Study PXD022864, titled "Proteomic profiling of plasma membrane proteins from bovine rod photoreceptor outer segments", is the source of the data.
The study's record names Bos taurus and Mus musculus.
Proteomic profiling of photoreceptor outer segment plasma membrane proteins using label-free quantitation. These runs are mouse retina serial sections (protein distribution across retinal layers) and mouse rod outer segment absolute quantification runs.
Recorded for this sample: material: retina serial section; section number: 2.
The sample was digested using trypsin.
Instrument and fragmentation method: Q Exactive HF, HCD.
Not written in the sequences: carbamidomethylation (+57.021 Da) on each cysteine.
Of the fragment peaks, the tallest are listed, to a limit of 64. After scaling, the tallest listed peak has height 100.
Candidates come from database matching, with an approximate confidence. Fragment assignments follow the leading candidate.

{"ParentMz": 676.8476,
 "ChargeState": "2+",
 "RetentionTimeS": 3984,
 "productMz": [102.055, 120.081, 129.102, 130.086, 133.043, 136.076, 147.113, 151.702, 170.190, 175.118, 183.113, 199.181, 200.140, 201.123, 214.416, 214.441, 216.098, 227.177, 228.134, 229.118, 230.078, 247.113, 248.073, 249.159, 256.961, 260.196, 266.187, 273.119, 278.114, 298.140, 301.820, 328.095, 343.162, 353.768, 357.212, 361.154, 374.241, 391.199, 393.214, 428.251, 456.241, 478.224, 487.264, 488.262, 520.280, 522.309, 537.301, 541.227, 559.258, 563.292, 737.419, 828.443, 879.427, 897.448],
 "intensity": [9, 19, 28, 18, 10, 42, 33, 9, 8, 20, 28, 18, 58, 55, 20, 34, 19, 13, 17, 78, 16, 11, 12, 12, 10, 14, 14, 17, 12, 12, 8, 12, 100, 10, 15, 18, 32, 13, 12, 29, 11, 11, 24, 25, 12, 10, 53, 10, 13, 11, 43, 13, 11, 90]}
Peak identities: 129.102 [y1-H2O]; 130.086 [y1-NH3]; 133.043 [imm. C(cam)]; 136.076 [imm. Y]; 147.113 [y1]; 200.140 [internal NI-CO]; 201.123 [a2]; 228.134 [internal NI]; 229.118 [b2]; 230.078 [internal DN]; 260.196 [y2]; 278.114 [internal YN]; 343.162 [b3]; 357.212 [y3-NH3]; 361.154 [internal ICS]; 374.241 [y3]; 391.199 [internal IYN]; 428.251 [a4]; 456.241 [b4]; 520.280 [y4-NH3]; 537.301 [y4]; 737.419 [y6]; 879.427 [y7-H2O]; 897.448 [y7]
Plausible peptides:
#1 LDNICSIYNLK - 0.99
Mods: only the fixed ones
Molecular formula: C59H97N15O19S
Error: +0.0 ppm
Backbone bonds with an ion: 8 of 10
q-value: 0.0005
Measured neutral mass: 1351.681 Da
Order taken from the database: L1-D2, S6-I7